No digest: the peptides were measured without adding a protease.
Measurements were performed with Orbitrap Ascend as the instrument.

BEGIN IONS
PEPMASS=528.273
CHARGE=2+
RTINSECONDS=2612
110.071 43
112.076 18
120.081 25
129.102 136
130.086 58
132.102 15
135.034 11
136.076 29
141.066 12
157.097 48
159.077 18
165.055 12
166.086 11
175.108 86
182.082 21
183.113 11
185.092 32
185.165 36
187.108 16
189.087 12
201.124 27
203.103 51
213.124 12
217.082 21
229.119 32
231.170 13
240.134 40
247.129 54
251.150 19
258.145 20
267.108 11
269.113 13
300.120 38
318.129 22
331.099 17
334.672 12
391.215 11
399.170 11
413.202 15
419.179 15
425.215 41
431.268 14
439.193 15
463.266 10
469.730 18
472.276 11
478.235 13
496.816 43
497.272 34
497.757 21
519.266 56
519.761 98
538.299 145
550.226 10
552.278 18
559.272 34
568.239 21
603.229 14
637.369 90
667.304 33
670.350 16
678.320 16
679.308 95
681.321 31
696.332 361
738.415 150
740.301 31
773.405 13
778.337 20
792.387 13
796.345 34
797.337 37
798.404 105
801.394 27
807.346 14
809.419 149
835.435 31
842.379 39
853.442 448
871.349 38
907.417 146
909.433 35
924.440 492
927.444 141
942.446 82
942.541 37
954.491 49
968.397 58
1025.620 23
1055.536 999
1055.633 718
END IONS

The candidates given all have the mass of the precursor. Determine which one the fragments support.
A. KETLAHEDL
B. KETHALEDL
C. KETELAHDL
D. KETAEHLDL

D

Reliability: confident
Explained peaks:
imm(H): 110.071
y1: 132.102
y2-H2O: 229.119
b2-H2O: 240.134
y2: 247.129
b2: 258.145
b4-NH3: 413.202
int(TAEH): 439.193
y4: 497.272
parent-H2O 2+: 519.266
parent-NH3 2+: 519.761
b5: 559.272
b6-H2O: 678.320
b6-NH3: 679.308
b6: 696.332
b7-NH3: 792.387
y7: 798.404
b7: 809.419
b8-NH3: 907.417
y8-H2O: 909.433
b8: 924.440
y8: 927.444
parent: 1055.536